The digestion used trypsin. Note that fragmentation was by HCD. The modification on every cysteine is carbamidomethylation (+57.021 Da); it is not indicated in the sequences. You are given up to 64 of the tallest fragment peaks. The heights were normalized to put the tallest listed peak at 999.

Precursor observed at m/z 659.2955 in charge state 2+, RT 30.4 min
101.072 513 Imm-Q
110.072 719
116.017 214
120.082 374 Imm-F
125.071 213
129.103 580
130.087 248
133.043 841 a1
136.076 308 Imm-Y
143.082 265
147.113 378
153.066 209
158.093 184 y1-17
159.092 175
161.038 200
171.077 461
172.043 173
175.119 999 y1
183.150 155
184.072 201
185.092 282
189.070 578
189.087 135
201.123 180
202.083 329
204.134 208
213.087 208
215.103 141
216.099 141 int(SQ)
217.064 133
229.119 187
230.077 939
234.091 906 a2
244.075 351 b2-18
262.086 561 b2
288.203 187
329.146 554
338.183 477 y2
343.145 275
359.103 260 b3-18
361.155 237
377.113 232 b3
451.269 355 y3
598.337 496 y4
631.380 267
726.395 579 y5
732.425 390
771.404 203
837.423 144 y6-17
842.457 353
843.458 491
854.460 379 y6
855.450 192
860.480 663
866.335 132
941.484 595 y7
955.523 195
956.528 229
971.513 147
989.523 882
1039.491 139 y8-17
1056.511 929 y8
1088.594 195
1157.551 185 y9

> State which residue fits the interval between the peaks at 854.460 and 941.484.
Measured gap 87.024 versus residue mass 87.032: a match to serine (S).

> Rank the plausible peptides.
{"CTDSQQFLYR": "probable"}

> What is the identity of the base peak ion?
The identity of the m/z 175.119 peak is y1: the last residue (R), charge 1+.

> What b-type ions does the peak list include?
b2 and b3.

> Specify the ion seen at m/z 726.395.
The peak at m/z 726.395 is y5: the last 5 residues (QFLYR), charge 1+.

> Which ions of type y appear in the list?
y1, y2, y3, y4, y5, y6, y7, y8 and y9.